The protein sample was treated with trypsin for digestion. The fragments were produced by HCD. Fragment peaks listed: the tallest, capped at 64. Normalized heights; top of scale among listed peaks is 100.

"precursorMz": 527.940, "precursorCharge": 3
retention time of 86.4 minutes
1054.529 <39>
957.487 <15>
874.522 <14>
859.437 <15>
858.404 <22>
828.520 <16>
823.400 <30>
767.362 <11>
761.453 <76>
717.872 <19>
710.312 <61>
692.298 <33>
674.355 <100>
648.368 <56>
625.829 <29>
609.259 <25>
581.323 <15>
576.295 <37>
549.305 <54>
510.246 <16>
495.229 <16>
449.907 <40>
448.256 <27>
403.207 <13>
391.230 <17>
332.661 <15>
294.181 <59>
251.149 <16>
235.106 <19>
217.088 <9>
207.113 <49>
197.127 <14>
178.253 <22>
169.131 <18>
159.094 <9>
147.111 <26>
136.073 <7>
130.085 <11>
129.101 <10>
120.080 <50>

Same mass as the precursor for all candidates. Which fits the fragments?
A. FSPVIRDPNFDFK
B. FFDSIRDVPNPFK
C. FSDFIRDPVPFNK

Answer: A, FSPVIRDPNFDFK. Matches among the b and y ions: 7 for A, 4 for B and 4 for C.

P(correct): 0.99
Ions assigned: 120.080 -> F immonium; 129.101 -> y1-H2O; 130.085 -> y1-NH3; 147.111 -> y1; 207.113 -> a2; 235.106 -> b2; 294.181 -> y2; 449.907 -> y11+++; 576.295 -> y9++; 625.829 -> y10++; 674.355 -> y11++; 717.872 -> y12++